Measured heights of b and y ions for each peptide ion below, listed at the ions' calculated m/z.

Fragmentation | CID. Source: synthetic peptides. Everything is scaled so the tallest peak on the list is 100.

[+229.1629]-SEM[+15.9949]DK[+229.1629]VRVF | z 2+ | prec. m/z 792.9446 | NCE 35
317.202  4 b1
421.256  4 y3
439.295  21 y5^2
446.245  10 b2
496.808  2 y6^2
520.324  3 y4
533.286  1 b5^2
570.326  10 y7^2
582.820  2 b6^2
593.280  4 b3
634.847  3 y8^2
660.871  32 b7^2
708.307  67 b4
710.405  45 b8^2
877.582  100 y5
992.609  4 y6
1065.565  3 b5
1139.644  5 y7
1164.633  3 b6
1268.687  1 y8

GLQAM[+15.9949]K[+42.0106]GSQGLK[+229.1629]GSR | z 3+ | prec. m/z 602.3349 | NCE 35
175.119  1 y1
262.151  1 y2
299.171  7 b3
319.172  10 y3
338.719  14 y4^2
344.178  2 b6^2
370.208  4 b4
372.689  1 b7^2
395.261  4 y5^2
416.205  1 b8^2
423.772  25 y6^2
480.234  3 b9^2
487.801  23 y7^2
508.745  3 b10^2
517.244  5 b5
531.317  16 y8^2
559.828  64 y9^2
565.287  3 b11^2
644.880  34 y10^2
676.430  1 y4
687.349  14 b6
718.398  40 y11^2
744.371  20 b7
753.917  100 y12^2
772.427  3 b13^2
789.514  2 y5
815.943  4 b14^2
817.946  32 y13^2
831.403  2 b8
846.536  1 y6
959.461  4 b9
1016.483  1 b10
1129.567  2 b11

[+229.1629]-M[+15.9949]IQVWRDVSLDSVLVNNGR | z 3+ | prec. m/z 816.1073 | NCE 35
672.379  2 y6
771.447  2 y7
772.413  1 y14^2
794.921  100 b11^2
858.479  5 y8
979.016  1 y17^2
1035.558  3 y18^2
1108.091  1 b17^2
1136.601  1 b18^2

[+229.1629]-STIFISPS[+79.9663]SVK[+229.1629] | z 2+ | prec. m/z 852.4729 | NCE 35
317.202  5 b1
376.276  67 y1
413.717  2 y5^2
418.250  10 b2
457.233  2 y6^2
475.344  12 y2
513.775  20 y7^2
531.334  27 b3
562.376  53 y3
587.310  3 y8^2
678.402  46 b4
694.375  5 y10^2
729.375  41 y4
791.486  100 b5
826.427  42 y5
878.518  98 b6
913.459  27 y6
975.571  12 b7
1026.543  17 y7
1142.570  3 b8
1173.612  15 y8
1229.602  3 b9
1286.696  3 y9
1328.670  21 b10
1387.744  3 y10

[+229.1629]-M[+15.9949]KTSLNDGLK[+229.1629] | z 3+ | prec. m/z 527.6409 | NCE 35
303.678  7 b3^2
347.194  3 b4^2
376.276  100 y1
377.206  21 b1
388.229  10 y5^2
403.736  14 b5^2
444.771  10 y6^2
460.757  24 b6^2
488.287  7 y7^2
489.360  28 y2
505.301  66 b2
518.271  72 b7^2
538.811  7 y8^2
546.381  45 y3
602.859  31 y9^2
606.348  3 b3
661.408  28 y4
693.380  7 b4
775.451  24 y5
806.464  10 b5

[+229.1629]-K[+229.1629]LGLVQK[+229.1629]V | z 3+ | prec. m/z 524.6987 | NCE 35
294.218  8 b1^2
350.760  9 b2^2
379.270  23 b3^2
435.812  46 b4^2
436.792  3 y6^2
475.344  23 y2
485.347  100 b5^2
493.334  5 y7^2
549.376  12 b6^2
587.428  4 b1
603.403  24 y3
700.512  7 b2
702.471  18 y4
757.534  2 b3
815.555  5 y5
870.618  3 b4
872.577  7 y6
969.686  3 b5
985.661  4 y7
1097.745  2 b6

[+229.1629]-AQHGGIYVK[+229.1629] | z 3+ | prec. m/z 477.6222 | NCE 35
283.666  8 b3^2
301.207  2 b1
312.177  16 b4^2
319.707  7 y3^2
340.688  62 b5^2
376.276  61 y1
397.230  100 b6^2
404.760  1 y5^2
429.266  12 b2
433.271  18 y6^2
501.800  2 y7^2
528.295  18 b8^2
565.830  1 y8^2
566.325  13 b3
623.346  3 b4
638.407  61 y3
680.368  5 b5
751.492  3 y4
793.452  8 b6
808.513  5 y5
865.534  4 y6